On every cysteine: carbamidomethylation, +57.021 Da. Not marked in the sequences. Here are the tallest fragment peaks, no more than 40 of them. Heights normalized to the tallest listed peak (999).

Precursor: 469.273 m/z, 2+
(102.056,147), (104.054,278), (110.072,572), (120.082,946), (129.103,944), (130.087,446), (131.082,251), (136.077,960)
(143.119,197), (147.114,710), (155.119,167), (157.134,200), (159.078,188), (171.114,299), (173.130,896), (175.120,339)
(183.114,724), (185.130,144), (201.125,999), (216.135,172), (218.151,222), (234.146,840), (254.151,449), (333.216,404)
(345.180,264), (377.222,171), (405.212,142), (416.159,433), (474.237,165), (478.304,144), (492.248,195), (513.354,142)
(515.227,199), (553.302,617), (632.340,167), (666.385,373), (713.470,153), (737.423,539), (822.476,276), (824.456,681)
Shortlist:
#1 LSALGYVSK | 99%
Formula: C43H72N10O13
Calculated mass: 936.5280 Da
Cleavages seen: 7 of 8
Protein match: CAAX prenyl protease (STE24, A0A1D8PL01)
Position in protein: 430-438
Neutral mass: 936.531 Da
Matched peaks: 129.103: y1-H2O | 130.087: y1-NH3 | 131.082: internal SA-CO | 136.077: Y immonium | 143.119: internal LG-CO | 147.114: y1 | 157.134: internal AL-CO | 159.078: internal SA | 171.114: internal LG | 173.130: a2 | 183.114: b2-H2O | 185.130: internal AL | 201.125: b2 | 216.135: y2-H2O | 234.146: y2 | 254.151: b3-H2O | 333.216: y3 | 553.302: y5 | 666.385: y6 | 737.423: y7 | 824.456: y8

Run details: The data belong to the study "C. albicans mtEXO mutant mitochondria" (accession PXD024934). Taxonomy: Candida albicans. Digestion: trypsin. Precursors were fragmented using HCD; instrument: LTQ Orbitrap Elite.